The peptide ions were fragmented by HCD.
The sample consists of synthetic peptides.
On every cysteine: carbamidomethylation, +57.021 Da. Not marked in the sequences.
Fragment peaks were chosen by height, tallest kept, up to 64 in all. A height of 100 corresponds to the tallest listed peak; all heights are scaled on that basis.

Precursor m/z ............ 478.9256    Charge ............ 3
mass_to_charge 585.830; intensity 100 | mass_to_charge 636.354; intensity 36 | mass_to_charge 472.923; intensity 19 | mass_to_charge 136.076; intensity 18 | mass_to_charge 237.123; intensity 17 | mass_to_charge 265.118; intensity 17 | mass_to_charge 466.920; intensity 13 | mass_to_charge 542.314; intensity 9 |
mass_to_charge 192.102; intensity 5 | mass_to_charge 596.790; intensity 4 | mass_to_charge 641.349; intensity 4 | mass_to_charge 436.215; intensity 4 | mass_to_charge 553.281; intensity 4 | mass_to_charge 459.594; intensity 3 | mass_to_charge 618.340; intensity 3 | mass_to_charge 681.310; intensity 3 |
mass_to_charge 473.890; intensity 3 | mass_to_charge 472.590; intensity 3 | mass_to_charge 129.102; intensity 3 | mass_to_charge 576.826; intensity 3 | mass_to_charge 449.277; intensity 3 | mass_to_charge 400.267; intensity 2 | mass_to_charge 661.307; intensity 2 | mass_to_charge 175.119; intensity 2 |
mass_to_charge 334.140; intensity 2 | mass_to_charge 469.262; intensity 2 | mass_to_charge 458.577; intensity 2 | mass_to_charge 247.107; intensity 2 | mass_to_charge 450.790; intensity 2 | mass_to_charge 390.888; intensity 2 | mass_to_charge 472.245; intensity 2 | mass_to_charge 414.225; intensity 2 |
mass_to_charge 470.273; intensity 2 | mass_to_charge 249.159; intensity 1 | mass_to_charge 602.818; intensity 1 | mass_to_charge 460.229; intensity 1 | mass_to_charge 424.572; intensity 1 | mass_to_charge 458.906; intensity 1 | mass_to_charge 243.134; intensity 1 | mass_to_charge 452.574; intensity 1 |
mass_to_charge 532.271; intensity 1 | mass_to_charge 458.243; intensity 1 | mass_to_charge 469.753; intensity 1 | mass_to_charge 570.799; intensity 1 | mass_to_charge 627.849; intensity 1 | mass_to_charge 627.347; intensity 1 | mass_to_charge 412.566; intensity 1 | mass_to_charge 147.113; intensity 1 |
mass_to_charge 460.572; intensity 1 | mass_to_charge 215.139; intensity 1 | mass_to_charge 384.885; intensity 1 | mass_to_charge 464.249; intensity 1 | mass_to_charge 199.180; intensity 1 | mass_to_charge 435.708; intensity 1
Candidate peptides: {"YTSWRPPFPKR": "near certain"}
Mods: none
Formula: C69H99N19O15
Theoretical neutral mass: 1433.7568 Da
Cleavages seen: 6 of 10
What each peak is:
ion	m/z
immonium Y	136.076
y(1)	175.119
a(2)	237.123
b(2)-H2O	247.107
b(2)	265.118
b(3)-H2O	334.140
y(9)+++	390.888
y(3)	400.267
y(10)+++	424.572
y(7)++	449.277
internal-PFPK	470.273
parent-H2O+++	472.923
y(8)++	542.314
y(9)-H2O++	576.826
y(9)++	585.830
y(10)-H2O++	627.347
y(10)-H2O++ isotope	627.849
y(10)++	636.354